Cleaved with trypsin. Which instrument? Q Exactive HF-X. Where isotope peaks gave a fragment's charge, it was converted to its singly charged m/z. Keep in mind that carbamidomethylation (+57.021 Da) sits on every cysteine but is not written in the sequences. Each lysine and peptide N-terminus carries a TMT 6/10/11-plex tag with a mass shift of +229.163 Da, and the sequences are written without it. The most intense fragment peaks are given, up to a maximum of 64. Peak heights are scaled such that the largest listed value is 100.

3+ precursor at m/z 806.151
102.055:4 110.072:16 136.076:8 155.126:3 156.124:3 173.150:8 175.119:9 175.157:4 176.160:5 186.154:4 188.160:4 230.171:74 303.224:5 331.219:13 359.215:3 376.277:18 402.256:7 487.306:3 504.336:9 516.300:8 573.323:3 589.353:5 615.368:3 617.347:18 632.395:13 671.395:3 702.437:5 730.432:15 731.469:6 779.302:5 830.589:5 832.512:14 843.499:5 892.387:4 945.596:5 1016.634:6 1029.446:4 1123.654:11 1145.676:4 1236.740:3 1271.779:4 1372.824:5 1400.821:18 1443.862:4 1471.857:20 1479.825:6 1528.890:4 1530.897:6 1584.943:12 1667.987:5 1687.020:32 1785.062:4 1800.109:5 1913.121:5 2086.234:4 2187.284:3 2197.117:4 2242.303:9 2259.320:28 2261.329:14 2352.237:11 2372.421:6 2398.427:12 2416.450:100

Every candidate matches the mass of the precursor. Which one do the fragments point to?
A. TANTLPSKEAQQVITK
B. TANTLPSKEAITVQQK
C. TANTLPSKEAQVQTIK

TANTLPSKEAITVQQK, choice B.

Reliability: very high
Matched peaks: E immonium = 102.055; whole tag = 230.171; a1 = 303.224; b1 = 331.219; y1 = 376.277; b2 = 402.256; y2-NH3 = 487.306; y2 = 504.336; b3 = 516.300; a4 = 589.353; y3-NH3 = 615.368; b4 = 617.347; y3 = 632.395; int(PSKE) = 671.395; a5 = 702.437; b5 = 730.432; y4 = 731.469; y5 = 832.512; b12²⁺ = 843.499; y6 = 945.596; y7 = 1016.634; y8 = 1145.676; b8 = 1271.779; a9 = 1372.824; b9 = 1400.821; a10 = 1443.862; b10 = 1471.857; b11 = 1584.943; b12-H2O = 1667.987; y11 = 1687.020; b13 = 1785.062; y12 = 1800.109; b14 = 1913.121; y15 = 2086.234; precursor = 2416.450